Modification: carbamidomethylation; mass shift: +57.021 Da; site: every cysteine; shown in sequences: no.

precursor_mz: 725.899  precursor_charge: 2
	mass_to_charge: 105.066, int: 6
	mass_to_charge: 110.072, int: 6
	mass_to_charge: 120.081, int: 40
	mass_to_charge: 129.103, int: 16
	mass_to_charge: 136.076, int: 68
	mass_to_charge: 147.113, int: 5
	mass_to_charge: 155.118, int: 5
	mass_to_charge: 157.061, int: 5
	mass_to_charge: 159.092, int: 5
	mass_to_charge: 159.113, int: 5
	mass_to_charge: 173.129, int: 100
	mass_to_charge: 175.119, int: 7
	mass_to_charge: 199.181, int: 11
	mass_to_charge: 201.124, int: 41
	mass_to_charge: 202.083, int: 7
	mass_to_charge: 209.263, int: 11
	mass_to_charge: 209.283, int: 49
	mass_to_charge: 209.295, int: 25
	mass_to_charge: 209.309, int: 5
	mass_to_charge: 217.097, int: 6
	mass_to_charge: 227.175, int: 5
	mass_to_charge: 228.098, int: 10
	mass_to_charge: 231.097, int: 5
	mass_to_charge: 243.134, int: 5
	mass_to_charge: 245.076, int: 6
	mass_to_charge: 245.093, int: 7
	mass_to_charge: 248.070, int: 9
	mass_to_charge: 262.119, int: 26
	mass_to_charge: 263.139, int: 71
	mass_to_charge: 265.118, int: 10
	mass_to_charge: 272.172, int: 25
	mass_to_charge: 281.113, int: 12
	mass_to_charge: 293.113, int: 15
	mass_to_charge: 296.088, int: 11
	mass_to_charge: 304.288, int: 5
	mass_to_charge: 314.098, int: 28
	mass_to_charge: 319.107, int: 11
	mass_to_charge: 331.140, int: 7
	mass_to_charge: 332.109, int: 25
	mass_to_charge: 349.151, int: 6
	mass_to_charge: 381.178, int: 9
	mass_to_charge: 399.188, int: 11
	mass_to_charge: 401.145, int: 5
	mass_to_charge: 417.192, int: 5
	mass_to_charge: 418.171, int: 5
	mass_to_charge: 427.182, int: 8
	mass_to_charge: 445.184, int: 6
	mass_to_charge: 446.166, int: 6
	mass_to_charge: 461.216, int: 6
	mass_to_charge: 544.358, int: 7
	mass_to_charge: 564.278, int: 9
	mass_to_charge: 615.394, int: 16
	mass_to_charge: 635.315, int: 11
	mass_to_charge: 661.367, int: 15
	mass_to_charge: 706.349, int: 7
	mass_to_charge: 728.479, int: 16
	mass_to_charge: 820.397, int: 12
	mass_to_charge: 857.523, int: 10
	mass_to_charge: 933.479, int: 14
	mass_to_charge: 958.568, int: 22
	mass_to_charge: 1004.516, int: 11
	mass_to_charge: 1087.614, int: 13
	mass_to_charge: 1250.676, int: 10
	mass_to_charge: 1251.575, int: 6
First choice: SLYETELAQLRK
Estimated probability: 99%
Monoisotopic mass: 1449.7827 Da
Bonds covered: 8 of 11
Measured neutral mass: 1449.783 Da
Order not fixed by the main ion series: S1-L2, Q9-R11
Peak labels: 173.129 -> a2; 136.076 -> Imm-Y; 201.124 -> b2; 958.568 -> y8; 615.394 -> y5; 129.103 -> y1-H2O; 728.479 -> y6; 1087.614 -> y9; 857.523 -> y7; 1250.676 -> y10; 544.358 -> y4; 147.113 -> y1

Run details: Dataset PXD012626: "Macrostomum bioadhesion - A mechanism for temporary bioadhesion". The sample was prepared from Macrostomum lignano. Sample conditions: strain: DV1. Digestion enzyme: trypsin. Fragment spectra were generated by HCD and measured on Q Exactive.